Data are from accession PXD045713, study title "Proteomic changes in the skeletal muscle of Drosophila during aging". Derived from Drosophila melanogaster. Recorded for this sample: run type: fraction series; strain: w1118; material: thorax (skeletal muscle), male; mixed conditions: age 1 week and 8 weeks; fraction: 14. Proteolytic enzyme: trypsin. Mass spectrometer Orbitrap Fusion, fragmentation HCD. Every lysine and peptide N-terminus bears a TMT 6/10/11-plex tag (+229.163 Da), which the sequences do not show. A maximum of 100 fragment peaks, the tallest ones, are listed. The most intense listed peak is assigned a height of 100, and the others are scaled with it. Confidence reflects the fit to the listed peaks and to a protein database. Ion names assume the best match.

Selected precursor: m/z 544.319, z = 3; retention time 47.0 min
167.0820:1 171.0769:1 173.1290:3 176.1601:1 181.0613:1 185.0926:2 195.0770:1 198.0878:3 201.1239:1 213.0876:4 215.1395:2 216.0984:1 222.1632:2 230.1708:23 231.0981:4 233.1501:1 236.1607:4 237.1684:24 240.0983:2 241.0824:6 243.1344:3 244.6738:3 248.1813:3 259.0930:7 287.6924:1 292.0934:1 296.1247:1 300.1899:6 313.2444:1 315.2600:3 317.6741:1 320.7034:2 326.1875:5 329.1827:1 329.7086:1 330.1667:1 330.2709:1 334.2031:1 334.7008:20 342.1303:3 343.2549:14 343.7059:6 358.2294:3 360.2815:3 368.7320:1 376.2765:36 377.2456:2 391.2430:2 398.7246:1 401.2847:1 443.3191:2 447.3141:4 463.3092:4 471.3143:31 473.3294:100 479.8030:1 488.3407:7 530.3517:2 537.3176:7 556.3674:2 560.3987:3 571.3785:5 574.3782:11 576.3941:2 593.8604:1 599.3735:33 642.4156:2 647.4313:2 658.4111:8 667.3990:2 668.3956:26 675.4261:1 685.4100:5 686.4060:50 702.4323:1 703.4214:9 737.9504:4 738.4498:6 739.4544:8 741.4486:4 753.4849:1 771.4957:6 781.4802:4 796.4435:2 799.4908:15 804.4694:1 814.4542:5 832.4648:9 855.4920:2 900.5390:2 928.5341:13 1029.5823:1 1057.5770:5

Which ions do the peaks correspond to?
173.1290 (int(SI-CO)), 198.0878 (int(QS-H2O)), 201.1239 (int(SI)), 213.0876 (int(ET-H2O)), 215.1395 (int(IE-CO)), 216.0984 (int(QS)), 230.1708 (tag ion), 231.0981 (int(ET)), 237.1684 (y2++), 241.0824 (int(EE-H2O)), 243.1344 (int(IE)), 259.0930 (int(EE)), 287.6924 (y3++), 315.2600 (a1), 329.1827 (int(QSI)), 330.1667 (int(SIE)), 343.2549 (b1), 376.2765 (y1), 443.3191 (a2), 471.3143 (b2), 473.3294 (y2), 556.3674 (y3-H2O), 571.3785 (a3), 574.3782 (y3), 599.3735 (b3), 658.4111 (a4), 668.3956 (b4-H2O), 685.4100 (y4-H2O), 686.4060 (b4), 703.4214 (y4), 771.4957 (a5), 781.4802 (b5-H2O), 799.4908 (b5), 814.4542 (y5-H2O), 832.4648 (y5), 900.5390 (a6), 928.5341 (b6), 1029.5823 (a7), 1057.5770 (b7)

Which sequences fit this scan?
LQQSIEETPK
Estimated probability: 0.99